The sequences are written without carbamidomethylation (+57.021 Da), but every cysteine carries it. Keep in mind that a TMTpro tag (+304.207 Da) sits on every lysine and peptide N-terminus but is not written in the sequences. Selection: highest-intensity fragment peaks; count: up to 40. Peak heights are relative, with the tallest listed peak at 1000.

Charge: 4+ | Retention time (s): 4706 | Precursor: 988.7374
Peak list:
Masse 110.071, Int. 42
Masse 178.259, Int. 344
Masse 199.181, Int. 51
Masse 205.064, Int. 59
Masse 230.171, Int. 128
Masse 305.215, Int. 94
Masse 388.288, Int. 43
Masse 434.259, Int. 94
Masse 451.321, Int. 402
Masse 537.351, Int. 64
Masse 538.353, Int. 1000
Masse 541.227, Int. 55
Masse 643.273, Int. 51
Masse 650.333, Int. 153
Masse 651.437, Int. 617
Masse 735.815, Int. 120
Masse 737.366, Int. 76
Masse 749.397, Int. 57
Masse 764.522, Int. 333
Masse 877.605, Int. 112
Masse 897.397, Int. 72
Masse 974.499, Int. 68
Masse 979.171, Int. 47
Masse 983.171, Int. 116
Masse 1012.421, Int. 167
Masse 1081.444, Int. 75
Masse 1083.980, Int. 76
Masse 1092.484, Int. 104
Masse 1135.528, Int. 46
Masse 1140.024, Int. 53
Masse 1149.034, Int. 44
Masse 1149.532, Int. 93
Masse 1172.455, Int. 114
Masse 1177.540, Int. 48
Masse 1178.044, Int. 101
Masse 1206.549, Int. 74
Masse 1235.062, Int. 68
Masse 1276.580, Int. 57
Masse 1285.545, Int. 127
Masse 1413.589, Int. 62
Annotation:
451.321,y_1
538.353,y_2
651.437,y_3
764.522,y_4
877.605,y_5
434.259,b_1
650.333,b_3
737.366,b_4
897.397,b_5
1012.421,b_6
1172.455,b_7
1285.545,b_8
1413.589,b_9
1092.484,b_16(2+)
1149.034,b_17(2+)
1177.540,b_18(2+)
1083.980,b_16-NH3(2+)
1140.024,b_17-H2O(2+)
1276.580,b_21-NH3(2+)
205.064,int. GM[Oxidation]
110.071,imm(H)
305.215,intact tag
1149.532,b_17(2+) isotope
1178.044,b_18(2+) isotope
Suggested sequence: ESESCDCLQGFQLTHSLGGGTGSGM[Oxidation]GTLLISK
How sure: confident
Modified residues: oxidation on M25 | Elemental formula: C153[13C]14H273N41[15N]4O58S3 | Calculated mass: 3950.9309 Da | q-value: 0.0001 | Measured neutral mass: 3950.920 Da

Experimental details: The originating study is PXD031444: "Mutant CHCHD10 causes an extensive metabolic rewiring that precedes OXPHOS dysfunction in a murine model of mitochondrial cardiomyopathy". Organism of origin: Mus musculus. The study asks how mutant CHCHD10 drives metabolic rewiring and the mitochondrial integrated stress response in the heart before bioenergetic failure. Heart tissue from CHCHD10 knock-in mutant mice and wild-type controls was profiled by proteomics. Recorded for this sample: material: heart. Cleavage enzyme: trypsin. The measurements used Orbitrap Fusion Lumos as the mass spectrometer and HCD for fragmentation.